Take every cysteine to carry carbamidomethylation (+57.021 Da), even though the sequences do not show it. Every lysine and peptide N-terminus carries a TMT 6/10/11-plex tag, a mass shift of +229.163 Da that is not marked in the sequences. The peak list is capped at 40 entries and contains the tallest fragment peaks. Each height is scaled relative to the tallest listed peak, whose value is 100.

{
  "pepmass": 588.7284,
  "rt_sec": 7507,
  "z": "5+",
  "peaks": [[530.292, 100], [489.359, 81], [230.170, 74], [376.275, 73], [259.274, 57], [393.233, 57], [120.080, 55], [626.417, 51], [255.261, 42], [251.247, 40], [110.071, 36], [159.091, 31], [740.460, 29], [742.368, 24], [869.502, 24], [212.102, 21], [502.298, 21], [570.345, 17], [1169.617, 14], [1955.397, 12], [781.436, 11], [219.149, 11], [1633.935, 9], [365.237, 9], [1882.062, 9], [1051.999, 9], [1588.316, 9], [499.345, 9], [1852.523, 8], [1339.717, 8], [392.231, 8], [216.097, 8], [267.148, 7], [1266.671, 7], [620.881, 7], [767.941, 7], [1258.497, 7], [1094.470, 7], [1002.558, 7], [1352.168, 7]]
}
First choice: YHPDKPNIFVTGGWENHLK [very strong]
PTMs: only the fixed ones
Chemical formula: C129[13C]12H210N31[15N]3O34
Error: -0.2 ppm
Explained intensity: 72%
Cleavages seen: 9 of 18
Protein: Anaphase-promoting complex subunit 4-like WD40 domain-containing protein (MGAL_10B028271, A0A8B6BXY5)
Location: 191-209
Protein's organism: Mytilus galloprovincialis
Precursor neutral mass: 2938.606 Da
Order taken from the database: P3-D4, K5-T11, G12-W14
Fragment assignments: 530.292 = b2 | 489.359 = y2 | 230.170 = tag ion | 376.275 = y1 | 393.233 = b1 | 120.080 = immonium F | 626.417 = y3 | 110.071 = immonium H | 159.091 = immonium W | 740.460 = y4 | 742.368 = b4 | 869.502 = y5 | 212.102 = PN internal | 502.298 = a2 | 570.345 = PDK internal | 1169.617 = y8 | 781.436 = PDKPN internal | 365.237 = a1 | 216.097 = TGG internal

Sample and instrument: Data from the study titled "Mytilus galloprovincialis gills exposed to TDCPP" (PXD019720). The sample was sourced from Mytilus galloprovincialis. Recorded for this sample: run type: fraction series; material: gills; mixed conditions: control, solvent control (acetone) and TDCPP 10 µg/L at 7 and 28 days; extract: high pH reversed-phase peptide fraction; fraction: fraction 7. Protease: trypsin. MS instrument: LTQ Orbitrap Elite.